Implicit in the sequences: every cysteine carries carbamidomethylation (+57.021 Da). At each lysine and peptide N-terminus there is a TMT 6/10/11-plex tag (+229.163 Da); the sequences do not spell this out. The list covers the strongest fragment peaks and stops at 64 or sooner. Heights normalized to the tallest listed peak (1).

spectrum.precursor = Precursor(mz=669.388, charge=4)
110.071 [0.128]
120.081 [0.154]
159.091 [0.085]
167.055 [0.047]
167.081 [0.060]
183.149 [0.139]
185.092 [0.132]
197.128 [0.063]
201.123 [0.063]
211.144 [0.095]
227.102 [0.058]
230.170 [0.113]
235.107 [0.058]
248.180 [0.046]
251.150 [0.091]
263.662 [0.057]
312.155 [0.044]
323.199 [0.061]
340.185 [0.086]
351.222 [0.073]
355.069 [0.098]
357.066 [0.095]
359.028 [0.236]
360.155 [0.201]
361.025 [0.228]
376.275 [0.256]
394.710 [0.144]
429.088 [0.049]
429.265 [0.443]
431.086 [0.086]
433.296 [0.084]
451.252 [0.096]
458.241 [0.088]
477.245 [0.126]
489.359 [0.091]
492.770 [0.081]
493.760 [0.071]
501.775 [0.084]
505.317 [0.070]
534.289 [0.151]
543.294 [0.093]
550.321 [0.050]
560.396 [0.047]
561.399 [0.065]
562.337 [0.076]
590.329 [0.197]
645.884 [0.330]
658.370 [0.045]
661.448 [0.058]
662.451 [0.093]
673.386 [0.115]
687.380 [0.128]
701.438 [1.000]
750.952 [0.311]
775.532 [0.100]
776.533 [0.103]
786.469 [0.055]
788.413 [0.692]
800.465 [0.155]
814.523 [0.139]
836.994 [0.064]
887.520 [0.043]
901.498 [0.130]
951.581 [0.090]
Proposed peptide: AQPFDITTAPLPELHIPVEK - almost certain
Chemical formula: C119[13C]8H202N26[15N]2O34; Monoisotopic mass: 2673.5147 Da; Explained intensity: 63%; Backbone bonds with an ion: 13 of 19; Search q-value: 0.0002; Measured neutral mass: 2673.523 Da
Ion assignments: [(110.071, "Imm-H"), (120.081, "Imm-F"), (183.149, "internal-PL-CO"), (197.128, "internal-PV"), (211.144, "internal-PL"), (227.102, "internal-PE"), (230.170, "tag ion"), (251.150, "internal-LH"), (340.185, "internal-LPE"), (351.222, "y4++"), (360.155, "internal-PFD"), (376.275, "y1"), (429.265, "b2"), (477.245, "internal-PELH"), (505.317, "y2"), (550.321, "internal-PLPEL"), (590.329, "internal-PELHI"), (645.884, "y9++"), (673.386, "b4"), (687.380, "internal-PLPELH"), (701.438, "y4"), (750.952, "y11++"), (786.469, "y12++"), (788.413, "b5"), (814.523, "y5"), (836.994, "y13++"), (887.520, "y14++"), (901.498, "b6"), (951.581, "y6")]

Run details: Organism of origin: Oceanidesulfovibrio marinus. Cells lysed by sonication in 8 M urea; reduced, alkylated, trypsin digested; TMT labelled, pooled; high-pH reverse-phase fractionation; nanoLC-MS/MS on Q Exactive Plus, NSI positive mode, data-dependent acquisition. Experimental condition: run type: fraction series; strain: CS1; material: cells. enzyme=trypsin. Tandem mass spectra were obtained on Q Exactive Plus by means of HCD fragmentation.